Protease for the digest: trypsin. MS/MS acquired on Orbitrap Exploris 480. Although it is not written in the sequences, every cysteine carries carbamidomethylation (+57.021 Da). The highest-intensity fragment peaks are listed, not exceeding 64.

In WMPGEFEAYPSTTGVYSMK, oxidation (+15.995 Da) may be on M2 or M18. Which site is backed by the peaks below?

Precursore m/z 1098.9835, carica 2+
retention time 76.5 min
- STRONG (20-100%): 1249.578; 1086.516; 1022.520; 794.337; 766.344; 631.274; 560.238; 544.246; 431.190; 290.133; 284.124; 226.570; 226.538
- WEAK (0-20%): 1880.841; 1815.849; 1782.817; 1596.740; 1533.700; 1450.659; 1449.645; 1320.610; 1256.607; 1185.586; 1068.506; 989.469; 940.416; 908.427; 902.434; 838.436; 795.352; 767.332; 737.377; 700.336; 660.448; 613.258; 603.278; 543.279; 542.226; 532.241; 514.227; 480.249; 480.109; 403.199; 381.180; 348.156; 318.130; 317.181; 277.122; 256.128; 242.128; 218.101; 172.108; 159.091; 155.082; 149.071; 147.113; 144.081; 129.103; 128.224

When tested against y4 at 544.246, y10 at 1086.516 and y11 at 1249.578, the placement at M18 holds and the placement at M2 does not. M18 bears the modification, and the peptide is WMPGEFEAYPSTTGVYSM(ox)K.

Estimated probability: 0.99
Interpreted peaks:
147.113 y1
381.180 y3
544.246 y4
700.336 y6
902.434 y8
989.469 y9
1086.516 y10
1249.578 y11
1320.610 y12
1449.645 y13
1596.740 y14
1782.817 y16
940.416 y17^2
318.130 b2
129.103 y1-18
277.122 y2-17
317.181 y3-64
480.249 y4-64
838.436 y8-64
1022.520 y10-64
1068.506 y10-18
1185.586 y11-64
1815.849 y17-64
908.427 y17-64^2
290.133 a2
284.124 internal PGE
348.156 internal FEA
543.279 internal PSTTGV
560.238 internal PGEFE
631.274 internal PGEFEA
159.091 immonium W
1450.659 y13+i